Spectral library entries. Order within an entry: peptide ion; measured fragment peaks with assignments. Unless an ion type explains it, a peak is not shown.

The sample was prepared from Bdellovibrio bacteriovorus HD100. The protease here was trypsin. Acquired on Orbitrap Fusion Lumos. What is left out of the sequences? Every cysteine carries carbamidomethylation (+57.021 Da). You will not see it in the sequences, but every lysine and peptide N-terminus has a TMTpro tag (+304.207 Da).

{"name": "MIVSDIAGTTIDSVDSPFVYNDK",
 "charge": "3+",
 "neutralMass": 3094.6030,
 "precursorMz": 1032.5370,
 "mass": [185.0917, 203.0662, 217.1328, 245.1276, 302.1353, 305.2148, 344.1951, 399.1861, 436.2544, 451.3199, 549.3381, 566.3468, 593.8240, 648.4072, 680.3904, 735.4390, 843.4509, 850.4648, 942.5217, 963.5479, 1034.5870, 1091.6105, 1186.6412, 1192.6630, 1273.6726, 1275.6887, 1388.7041],
 "int": [0.10, 0.07, 0.07, 0.17, 0.08, 0.11, 0.09, 0.07, 0.19, 0.35, 0.36, 0.23, 0.09, 0.30, 0.52, 0.08, 0.78, 1.00, 0.17, 0.56, 0.67, 0.20, 0.37, 0.15, 0.13, 0.17, 0.23],
 "annotation": ["int SP", "int SD", "int PF-CO", "int PF", "int VSD", "tag ion", "int PFV", "int VDSP", "b1", "y1", "b2", "y2", "y7++", "b3", "y3", "b4", "y4", "b5", "y5", "b6", "b7", "b8", "y7", "b9", "y8", "b10-H2O", "y9"]}
How sure: almost certain

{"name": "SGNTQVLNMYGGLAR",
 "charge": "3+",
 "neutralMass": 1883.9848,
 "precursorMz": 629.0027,
 "mass": [175.1186, 212.1019, 228.1340, 229.1283, 230.1132, 246.0895, 246.1558, 392.2486, 416.2604, 449.2690, 456.2558, 473.2819, 535.3167, 563.3115, 636.3448, 646.3461, 664.3592, 764.4211, 767.3831, 774.4037, 792.4172, 864.4016, 874.4629, 881.4259, 891.4849, 977.4823, 994.5114, 1076.5502, 1093.5774],
 "int": [0.18, 0.08, 0.18, 0.09, 0.10, 0.06, 0.09, 0.12, 0.15, 0.35, 0.07, 0.52, 0.07, 0.98, 0.69, 0.17, 0.46, 0.15, 0.42, 0.09, 1.00, 0.11, 0.06, 0.83, 0.27, 0.17, 0.62, 0.05, 0.22],
 "annotation": ["y1", "int TQ-H2O", "int QV", "y2-NH3", "int TQ", "int NM", "y2", "b1", "y4", "b2", "y5-NH3", "y5", "a3", "b3", "y6", "b4-H2O", "b4", "a5", "y7", "b5-H2O", "b5", "y8-NH3", "b6-NH3", "y8", "b6", "y9-NH3", "y9", "y10-NH3", "y10"]}
How sure: almost certain

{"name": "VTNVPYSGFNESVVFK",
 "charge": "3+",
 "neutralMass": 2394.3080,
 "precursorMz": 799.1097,
 "mass": [120.0804, 205.0966, 226.0812, 233.1277, 244.0921, 261.1227, 262.1178, 305.2138, 313.1134, 330.1433, 331.1236, 348.1541, 376.2875, 391.1589, 404.2827, 405.1752, 406.1710, 451.3195, 505.3302, 552.2439, 591.3790, 598.3876, 601.3619, 619.3729, 666.2862, 690.4462, 697.4560, 718.4409, 796.5247, 883.5552, 950.5656, 978.5561, 994.5882, 1012.5958, 1047.5746, 1065.5874, 1104.6042, 1122.6112, 1126.6365, 1241.6874, 1242.6849, 1269.6826],
 "int": [0.08, 0.01, 0.02, 0.04, 0.06, 0.04, 0.03, 0.04, 0.08, 0.03, 0.02, 0.04, 0.02, 0.02, 0.11, 0.03, 0.02, 0.31, 0.06, 0.02, 0.03, 0.58, 0.02, 0.41, 0.04, 0.18, 0.47, 1.00, 0.08, 0.11, 0.03, 0.12, 0.01, 0.02, 0.01, 0.07, 0.02, 0.06, 0.01, 0.01, 0.01, 0.04],
 "annotation": ["immonium F", "int GF", "int NE-H2O", "int PY-CO", "int NE", "int PY", "int FN", "tag ion", "int NES-H2O", "int PYS-H2O", "int NES", "int PYS", "a1", "int FNE", "b1", "int PYSG", "int SGFN", "y1", "b2", "int PYSGF", "a3", "y2", "b3-H2O", "b3", "int PYSGFN", "a4", "y3", "b4", "y4", "y5", "a6", "b6", "y6-H2O", "y6", "b7-H2O", "b7", "b8-H2O", "b8", "y7", "a9", "a9 M+1", "b9"]}
How sure: almost certain

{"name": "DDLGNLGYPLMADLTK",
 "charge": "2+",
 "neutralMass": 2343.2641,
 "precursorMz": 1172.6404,
 "mass": [420.2405, 451.3177, 528.2492, 535.2678, 552.3674, 648.3497, 665.4531, 780.4754, 819.4136, 851.5154, 904.5090, 932.5002, 982.5508, 989.5187, 1124.5909, 1152.5819, 1192.6915, 1193.6844],
 "int": [0.41, 0.63, 0.15, 1.00, 0.66, 0.33, 0.63, 0.14, 0.78, 0.36, 0.27, 0.50, 0.21, 0.55, 0.44, 0.78, 0.73, 0.75],
 "annotation": ["b1", "y1", "int PLMAD", "b2", "y2", "b3", "y3", "y4", "b5", "y5", "a6", "b6", "y6", "b7", "a8", "b8", "y8", "y8 M+1"]}
How sure: almost certain

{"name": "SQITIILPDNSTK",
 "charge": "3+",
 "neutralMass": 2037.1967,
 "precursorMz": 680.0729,
 "mass": [305.2138, 451.3195, 474.7505, 483.2641, 520.3038, 539.8047, 552.3672, 621.3864, 633.3887, 639.3980, 716.4250, 734.4354, 753.4421, 819.5225, 829.5084, 847.5191, 868.4659, 932.6140, 947.5116, 948.4930, 960.6034, 965.5206, 1073.6899, 1078.6052],
 "int": [0.19, 0.77, 0.14, 0.36, 0.34, 0.05, 0.34, 0.07, 0.35, 0.23, 0.71, 0.87, 0.30, 0.11, 0.26, 1.00, 0.20, 0.02, 0.08, 0.10, 0.53, 0.98, 0.11, 0.09],
 "annotation": ["tag ion", "y1", "y6-NH3++", "y6++", "b2", "y7++", "y2", "y3-H2O", "b3", "y3", "b4-H2O", "b4", "y4", "a5", "b5-H2O", "b5", "y5", "a6", "y6-H2O", "y6-NH3", "b6", "y6", "b7", "y7"]}
How sure: almost certain